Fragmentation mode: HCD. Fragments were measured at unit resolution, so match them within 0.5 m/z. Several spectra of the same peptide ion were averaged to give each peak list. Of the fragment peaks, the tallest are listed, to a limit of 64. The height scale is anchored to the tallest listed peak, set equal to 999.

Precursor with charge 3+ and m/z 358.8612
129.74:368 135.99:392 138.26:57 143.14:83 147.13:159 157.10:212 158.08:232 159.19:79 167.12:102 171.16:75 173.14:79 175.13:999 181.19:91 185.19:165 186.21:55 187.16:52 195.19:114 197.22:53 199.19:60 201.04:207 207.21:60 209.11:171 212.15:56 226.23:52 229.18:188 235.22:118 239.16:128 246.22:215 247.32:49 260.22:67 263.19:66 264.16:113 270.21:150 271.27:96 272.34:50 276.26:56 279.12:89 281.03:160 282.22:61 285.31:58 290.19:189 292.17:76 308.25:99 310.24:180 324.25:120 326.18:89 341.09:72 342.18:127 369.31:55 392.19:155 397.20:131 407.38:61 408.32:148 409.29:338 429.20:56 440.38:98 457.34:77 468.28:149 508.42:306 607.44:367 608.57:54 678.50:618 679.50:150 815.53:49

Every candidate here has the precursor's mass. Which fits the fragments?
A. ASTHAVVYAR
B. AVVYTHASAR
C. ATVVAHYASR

A - ASTHAVVYAR.

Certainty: near certain
Annotation: 135.99 immonium Y, 175.13 y_1, 199.19 b_4(2+), 229.18 y_2-17, 246.22 y_2, 260.22 b_3, 397.20 b_4, 408.32 y_7(2+), 409.29 y_3, 468.28 b_5, 508.42 y_4, 607.44 y_5, 608.57 y_5 isotope, 678.50 y_6, 679.50 y_6 isotope, 815.53 y_7